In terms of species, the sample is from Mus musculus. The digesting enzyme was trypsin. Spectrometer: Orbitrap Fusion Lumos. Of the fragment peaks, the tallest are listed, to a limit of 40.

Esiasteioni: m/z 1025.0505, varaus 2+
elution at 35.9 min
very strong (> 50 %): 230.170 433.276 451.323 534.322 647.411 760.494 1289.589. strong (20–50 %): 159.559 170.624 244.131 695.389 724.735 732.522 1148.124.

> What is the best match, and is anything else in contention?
{"[TMTpro]-QTILPSC[Carbamidomethyl]SYEDK[TMTpro]": 0.99}

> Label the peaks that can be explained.
b1+ (433.276); y1+ (451.323); b2+ (534.322); b3+ (647.411); y3+ (695.389); b4+ (760.494); y8+ (1289.589)

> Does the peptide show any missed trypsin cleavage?
None.